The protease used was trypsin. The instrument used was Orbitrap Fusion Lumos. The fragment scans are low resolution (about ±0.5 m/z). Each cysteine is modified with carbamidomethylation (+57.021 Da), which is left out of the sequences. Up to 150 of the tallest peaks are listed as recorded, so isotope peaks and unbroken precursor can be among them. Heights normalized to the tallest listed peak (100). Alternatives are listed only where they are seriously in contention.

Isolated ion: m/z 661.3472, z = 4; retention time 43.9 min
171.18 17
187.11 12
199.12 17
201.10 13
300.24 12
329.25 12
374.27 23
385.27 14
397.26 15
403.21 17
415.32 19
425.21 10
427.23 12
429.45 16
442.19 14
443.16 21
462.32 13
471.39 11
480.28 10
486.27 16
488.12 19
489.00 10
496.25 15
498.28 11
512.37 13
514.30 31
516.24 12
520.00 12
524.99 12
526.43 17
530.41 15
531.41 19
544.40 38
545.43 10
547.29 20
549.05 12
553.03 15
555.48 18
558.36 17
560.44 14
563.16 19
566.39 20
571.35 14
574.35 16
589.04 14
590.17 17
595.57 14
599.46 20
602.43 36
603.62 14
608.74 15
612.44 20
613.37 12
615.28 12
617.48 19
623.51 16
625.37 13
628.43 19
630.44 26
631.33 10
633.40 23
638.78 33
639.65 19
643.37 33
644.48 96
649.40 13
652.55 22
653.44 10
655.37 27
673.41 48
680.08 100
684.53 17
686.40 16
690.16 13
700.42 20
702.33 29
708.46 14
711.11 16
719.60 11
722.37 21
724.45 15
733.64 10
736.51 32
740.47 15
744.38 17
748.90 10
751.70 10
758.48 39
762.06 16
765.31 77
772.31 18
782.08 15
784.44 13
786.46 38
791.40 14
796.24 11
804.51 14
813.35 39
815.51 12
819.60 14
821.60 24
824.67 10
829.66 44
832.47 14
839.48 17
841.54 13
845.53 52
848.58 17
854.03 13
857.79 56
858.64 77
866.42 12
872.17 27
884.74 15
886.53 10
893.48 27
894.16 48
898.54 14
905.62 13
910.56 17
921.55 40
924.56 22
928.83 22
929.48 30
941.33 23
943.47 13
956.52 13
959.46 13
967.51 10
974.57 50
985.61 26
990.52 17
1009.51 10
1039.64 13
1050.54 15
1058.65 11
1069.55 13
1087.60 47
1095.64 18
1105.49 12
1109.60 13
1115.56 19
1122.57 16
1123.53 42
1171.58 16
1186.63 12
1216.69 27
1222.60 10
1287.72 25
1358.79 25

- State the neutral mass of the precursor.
  2641.360 Da. Working: subtract the proton mass 1.00728 from the m/z, then multiply by 4.

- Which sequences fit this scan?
  EGLPFELAAGEGIAAELESGVADLKR
Confidence: firm

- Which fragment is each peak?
  187.11 [b2], 300.24 [b3], 397.26 [b4], 514.30 [y4-NH3], 531.41 [y4], 544.40 [b5 or y10^2], 602.43 [y5], 603.62 [y5 isotope], 644.48 [y12^2], 655.37 [b6-H2O], 673.41 [b6], 680.08 [y13^2], 736.51 [y14^2], 740.47 [y7-H2O], 758.48 [y7], 765.31 [y15^2], 786.46 [b7], 829.66 [y16^2], 839.48 [b8-H2O], 845.53 [y8], 857.79 [y17^2], 893.48 [y18^2], 910.56 [b9-H2O], 929.48 [y19^2], 956.52 [y9-H2O], 967.51 [b10-H2O], 974.57 [y9], 985.61 [b10 or y20^2], 1087.60 [y10], 1123.53 [y22^2], 1171.58 [b12], 1216.69 [y11], 1287.72 [y12], 1358.79 [y13]